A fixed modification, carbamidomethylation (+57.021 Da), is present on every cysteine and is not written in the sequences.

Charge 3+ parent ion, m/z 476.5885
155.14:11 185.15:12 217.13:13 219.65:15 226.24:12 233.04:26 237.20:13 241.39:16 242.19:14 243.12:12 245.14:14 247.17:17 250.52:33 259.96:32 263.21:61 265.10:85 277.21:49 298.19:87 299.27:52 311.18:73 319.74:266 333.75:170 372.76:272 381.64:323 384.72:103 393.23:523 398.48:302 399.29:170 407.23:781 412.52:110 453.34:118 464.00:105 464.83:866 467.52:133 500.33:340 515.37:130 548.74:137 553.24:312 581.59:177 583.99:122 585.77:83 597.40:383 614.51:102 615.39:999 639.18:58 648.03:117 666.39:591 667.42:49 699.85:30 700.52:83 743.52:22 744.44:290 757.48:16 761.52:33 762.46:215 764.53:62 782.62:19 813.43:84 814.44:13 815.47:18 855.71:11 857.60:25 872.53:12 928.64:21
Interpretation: SSHIQIFDTTLR(+10.01) [99%]
PTMs: a heavy SILAC label on R12 | Theoretical neutral mass: 1426.7444 Da | Bond coverage: 6 of 11 | Measured neutral mass: 1426.744 Da | Stretches of unproven order: S1-Q5, L11-R12
Annotation:
155.14 11 none
185.15 12 none
217.13 13 none
219.65 15 none
226.24 12 none
233.04 26 none
237.20 13 none
241.39 16 none
242.19 14 none
243.12 12 none
245.14 14 none
247.17 17 none
250.52 33 none
259.96 32 none
263.21 61 none
265.10 85 none
277.21 49 b5++
298.19 87 y2+
299.27 52 none
311.18 73 none
319.74 266 none
333.75 170 b6++
372.76 272 y6-H2O++
381.64 323 y6++
384.72 103 none
393.23 523 none
398.48 302 b7-H2O++
399.29 170 y3+
407.23 781 b7++ or b4-H2O+
412.52 110 none
453.34 118 none
464.00 105 none
464.83 866 b8++
467.52 133 none
500.33 340 y4+
515.37 130 b9++
548.74 137 none
553.24 312 b5+
581.59 177 none
583.99 122 none
585.77 83 none
597.40 383 none
614.51 102 none
615.39 999 y5+
639.18 58 none
648.03 117 none
666.39 591 b6+
667.42 49 b6+ M+1
699.85 30 none
700.52 83 none
743.52 22 none
744.44 290 y6-H2O+
757.48 16 none
761.52 33 none
762.46 215 y6+
764.53 62 none
782.62 19 none
813.43 84 b7+
814.44 13 b7+ M+1
815.47 18 none
855.71 11 none
857.60 25 none
872.53 12 none
928.64 21 b8+

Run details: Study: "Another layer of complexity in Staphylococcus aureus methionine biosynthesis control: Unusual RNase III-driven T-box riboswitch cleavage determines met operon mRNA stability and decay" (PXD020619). Origin (species): Staphylococcus aureus subsp. aureus str. Newman. Experimental condition: strain: Newman; material: cells; medium: chemically defined medium without methionine; treatment: methionine addition after methionine deprivation; dose: 10 mM methionine. The sample was digested using trypsin. Expect fragment mass errors of up to 0.5 m/z.